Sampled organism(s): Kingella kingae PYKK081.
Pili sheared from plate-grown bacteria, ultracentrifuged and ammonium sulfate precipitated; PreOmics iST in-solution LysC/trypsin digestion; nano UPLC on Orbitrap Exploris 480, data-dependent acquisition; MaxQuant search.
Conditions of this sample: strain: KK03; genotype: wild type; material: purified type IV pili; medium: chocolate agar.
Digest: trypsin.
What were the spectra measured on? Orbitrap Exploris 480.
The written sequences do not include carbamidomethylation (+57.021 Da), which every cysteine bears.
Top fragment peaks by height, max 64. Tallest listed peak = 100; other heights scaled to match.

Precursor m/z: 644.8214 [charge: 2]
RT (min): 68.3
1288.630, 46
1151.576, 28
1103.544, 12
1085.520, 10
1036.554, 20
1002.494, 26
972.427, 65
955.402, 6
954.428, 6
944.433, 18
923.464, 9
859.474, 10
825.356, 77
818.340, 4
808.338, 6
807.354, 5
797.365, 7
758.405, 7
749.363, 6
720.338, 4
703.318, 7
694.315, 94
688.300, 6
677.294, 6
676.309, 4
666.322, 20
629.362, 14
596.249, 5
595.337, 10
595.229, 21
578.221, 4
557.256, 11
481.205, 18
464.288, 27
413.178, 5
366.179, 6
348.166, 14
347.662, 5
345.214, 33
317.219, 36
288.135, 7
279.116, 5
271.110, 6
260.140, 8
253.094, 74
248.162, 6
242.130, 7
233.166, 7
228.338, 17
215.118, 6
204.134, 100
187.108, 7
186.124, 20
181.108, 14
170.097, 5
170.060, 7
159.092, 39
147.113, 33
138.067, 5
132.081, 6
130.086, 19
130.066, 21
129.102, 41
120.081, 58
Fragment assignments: y2+ (204.134); b6+ (694.315); b7+ (825.356); b2+ (253.094); b8+ (972.427); imm(F) (120.081); precursor+ (1288.630); y1-H2O+ (129.102); y3+ (317.219); y1+ (147.113); y10+ (1151.576); y4+ (464.288); y2-H2O+ (186.124); a6+ (666.322); y9+ (1036.554); y1-NH3+ (130.086); b4+ (481.205); a8+ (944.433); b3-H2O+ (348.166); b9+ (1085.520); y8+ (923.464); y2-NH3+ (187.108); a7+ (797.365); b7-NH3+ (808.338); b8-NH3+ (955.402); b6-NH3+ (677.294); b3+ (366.179); b6++ (347.662); internal MF (279.116); b7++ (413.178); b7-H2O+ (807.354); b5-NH3+ (578.221); b6-H2O+ (676.309)
What it could be:
  HDLDNVMFIGK 99%
Elemental formula: C57H89N15O17S
Calculated mass: 1287.6282 Da
Matched intensity: 72%
Species: Kingella kingae
Order not fixed by the main ion series: N5-V6